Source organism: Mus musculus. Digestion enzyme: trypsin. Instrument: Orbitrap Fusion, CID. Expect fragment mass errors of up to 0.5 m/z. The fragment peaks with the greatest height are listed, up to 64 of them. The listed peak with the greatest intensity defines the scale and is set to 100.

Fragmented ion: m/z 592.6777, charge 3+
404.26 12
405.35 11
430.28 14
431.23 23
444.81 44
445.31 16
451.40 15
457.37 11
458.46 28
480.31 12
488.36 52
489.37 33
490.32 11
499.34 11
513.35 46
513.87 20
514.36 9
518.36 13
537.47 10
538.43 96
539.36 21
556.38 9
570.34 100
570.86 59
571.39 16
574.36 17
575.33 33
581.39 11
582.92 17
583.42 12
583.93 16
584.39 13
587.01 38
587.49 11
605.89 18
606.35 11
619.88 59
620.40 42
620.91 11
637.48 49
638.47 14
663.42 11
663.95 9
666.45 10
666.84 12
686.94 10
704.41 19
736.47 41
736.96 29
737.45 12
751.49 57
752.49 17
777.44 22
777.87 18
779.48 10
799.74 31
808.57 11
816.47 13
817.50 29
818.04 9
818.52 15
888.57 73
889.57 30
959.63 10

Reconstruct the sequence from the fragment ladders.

For the precursor at m/z 592.6777 in charge state 3+, the neutral mass is 1775.011 Da.

y ions read from the C-terminal end; the starting point is water plus a proton (19.018):
y1 451.40: +432.38 = K(+304.21)
y2 538.43: +87.03 = S
y3 637.48: +99.05 = V
y4 751.49: +114.01 = N
y6 959.63: +208.14 = a gap that could be A + H
Last y ion to MH+: 816.39 = a stretch of undetermined residues

b ladder, starting at 1.007 for a proton, read from the N-terminus:
b1 404.26: +403.25 = V with the terminal +304.21
b2 518.36: +114.10 = N
b3 704.41: +186.05 = W
b4 817.50: +113.09 = L/I

What the steps support is (itraq8)-VNWL{208.14}NVSK(itraq8); they leave the rest open. I and L are not distinguished.

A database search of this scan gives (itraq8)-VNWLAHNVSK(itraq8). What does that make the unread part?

AH accounts for the 208.14 gap (calc. 208.096).
Peptide mass: 1775.030 Da (calculated).

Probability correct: 0.99
Peak assignments:
mz,ion
404.26,b1
444.81,y5^2 or b5^2
451.40,y1
480.31,y6^2
513.35,b6^2
518.36,b2
538.43,y2
539.36,y2 isotope
570.34,b7^2
587.01,precursor-H2O^3
619.88,b8^2
637.48,y3
638.47,y3 isotope
663.42,b9^2
686.94,y9^2
704.41,b3
751.49,y4
752.49,y4 isotope
817.50,b4
888.57,y5 or b5
959.63,y6